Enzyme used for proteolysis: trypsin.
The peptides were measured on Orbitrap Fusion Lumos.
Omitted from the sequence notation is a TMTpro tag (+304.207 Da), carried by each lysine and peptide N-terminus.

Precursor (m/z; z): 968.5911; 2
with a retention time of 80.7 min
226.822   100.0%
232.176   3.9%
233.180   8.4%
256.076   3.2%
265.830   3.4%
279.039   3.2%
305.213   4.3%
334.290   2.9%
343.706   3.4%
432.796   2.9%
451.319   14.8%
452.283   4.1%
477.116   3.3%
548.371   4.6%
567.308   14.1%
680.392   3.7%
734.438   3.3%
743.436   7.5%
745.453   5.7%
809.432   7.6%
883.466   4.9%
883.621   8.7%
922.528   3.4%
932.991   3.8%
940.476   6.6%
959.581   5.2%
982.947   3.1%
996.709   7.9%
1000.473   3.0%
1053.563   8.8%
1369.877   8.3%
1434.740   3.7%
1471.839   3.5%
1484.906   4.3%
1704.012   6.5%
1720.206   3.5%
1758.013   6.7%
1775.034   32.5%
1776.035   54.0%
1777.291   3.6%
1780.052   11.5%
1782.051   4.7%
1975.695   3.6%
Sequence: FDLEMLKK 99%
Modifications: only the fixed ones
Error: -0.4 ppm
Backbone bonds with an ion: 7 of 7
Observed mass: 1935.168 Da
Fragment matches: tag ion = 305.21; y1 = 451.32; b1 = 452.28; b2 = 567.31; b3 = 680.39; b7-H2O(2+) = 734.44; b7(2+) = 743.44; b4 = 809.43; y2 = 883.62; b5 = 940.48; prec-H2O(2+) = 959.58; y3 = 996.71; b6 = 1053.56; y6 = 1369.88; y7 = 1484.91